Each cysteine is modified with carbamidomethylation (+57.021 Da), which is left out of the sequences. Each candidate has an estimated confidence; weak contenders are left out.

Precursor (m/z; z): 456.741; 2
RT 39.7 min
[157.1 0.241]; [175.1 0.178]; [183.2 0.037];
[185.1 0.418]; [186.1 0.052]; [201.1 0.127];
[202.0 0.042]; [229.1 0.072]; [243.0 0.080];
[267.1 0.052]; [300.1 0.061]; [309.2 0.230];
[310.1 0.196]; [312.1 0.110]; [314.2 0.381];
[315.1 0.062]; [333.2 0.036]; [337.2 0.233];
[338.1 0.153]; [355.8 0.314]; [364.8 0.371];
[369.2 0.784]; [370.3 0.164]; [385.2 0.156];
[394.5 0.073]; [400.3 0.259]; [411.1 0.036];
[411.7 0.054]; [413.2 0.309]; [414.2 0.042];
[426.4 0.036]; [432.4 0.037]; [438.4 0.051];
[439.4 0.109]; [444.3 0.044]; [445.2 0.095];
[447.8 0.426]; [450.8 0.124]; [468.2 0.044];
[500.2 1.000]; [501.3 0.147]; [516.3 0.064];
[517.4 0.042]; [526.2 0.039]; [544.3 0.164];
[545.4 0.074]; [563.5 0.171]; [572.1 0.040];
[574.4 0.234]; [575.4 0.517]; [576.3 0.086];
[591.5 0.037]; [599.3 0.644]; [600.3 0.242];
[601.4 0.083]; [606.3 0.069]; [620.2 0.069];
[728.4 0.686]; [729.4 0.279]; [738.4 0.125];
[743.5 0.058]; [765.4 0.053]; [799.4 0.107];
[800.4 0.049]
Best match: LAEVMGHR
Confidence: 0.99
Alternatives: none
Mods: none; Molecular formula: C38H65N13O11S; Theoretical neutral mass: 911.4647 Da; Share of listed intensity explained: 67%; Backbone bonds with an ion: 7 of 7; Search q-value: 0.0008; Species: Cutibacterium granulosum; Measured neutral mass: 911.467 Da; Termini: one end was not made by the enzyme; Residues whose order the peaks leave open: none
Annotation: 175.1: y(1) | 312.1: y(2) | 369.2: y(3) | 500.2: y(4) | 599.3: y(5) | 300.1: y(5)²⁺ | 728.4: y(6) | 364.8: y(6)²⁺ | 799.4: y(7) | 400.3: y(7)²⁺ | 185.1: b(2) | 314.2: b(3) | 413.2: b(4) | 544.3: b(5) | 601.4: b(6) | 738.4: b(7) | 526.2: b(5)-H2O | 385.2: a(4) | 516.3: a(5) | 157.1: a(2) or y(1)-H2O | 447.8: precursor-H2O²⁺ | 370.3: y(3) iso1 | 414.2: b(4) iso1 | 501.3: y(4) iso1 | 545.4: b(5) iso1 | 600.3: y(5) iso1 | 729.4: y(6) iso1 | 800.4: y(7) iso1

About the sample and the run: The material is from Cutibacterium granulosum DSM 20700. enzyme=trypsin. Instrument: Orbitrap Fusion Lumos; fragmentation: CID. Expect fragment mass errors of up to 0.5 m/z.